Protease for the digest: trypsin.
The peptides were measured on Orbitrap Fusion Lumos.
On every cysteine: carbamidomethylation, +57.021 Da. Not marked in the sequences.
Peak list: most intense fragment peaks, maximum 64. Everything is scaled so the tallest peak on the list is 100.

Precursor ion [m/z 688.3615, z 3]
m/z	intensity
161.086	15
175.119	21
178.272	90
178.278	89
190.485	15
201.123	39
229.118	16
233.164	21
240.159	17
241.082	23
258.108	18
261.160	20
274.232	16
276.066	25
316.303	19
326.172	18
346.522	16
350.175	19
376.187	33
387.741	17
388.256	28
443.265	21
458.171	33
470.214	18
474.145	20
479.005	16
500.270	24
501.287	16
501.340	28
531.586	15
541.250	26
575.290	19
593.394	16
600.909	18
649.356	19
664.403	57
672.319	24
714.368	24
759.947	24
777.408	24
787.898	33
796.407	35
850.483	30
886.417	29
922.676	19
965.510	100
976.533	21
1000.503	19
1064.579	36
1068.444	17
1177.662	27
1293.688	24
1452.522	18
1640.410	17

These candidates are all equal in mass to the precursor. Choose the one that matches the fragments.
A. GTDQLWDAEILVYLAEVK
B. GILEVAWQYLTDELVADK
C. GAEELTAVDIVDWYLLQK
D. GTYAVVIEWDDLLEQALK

C; GAEELTAVDIVDWYLLQK. Compare the matched b and y ions: 0 for A, 0 for B, 10 for C and 0 for D.

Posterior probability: 99%
Matched peaks: 258.108 (b3), 388.256 (y3), 501.340 (y4), 664.403 (y5), 672.319 (b7), 850.483 (y6), 886.417 (b9), 965.510 (y7), 1064.579 (y8), 1177.662 (y9)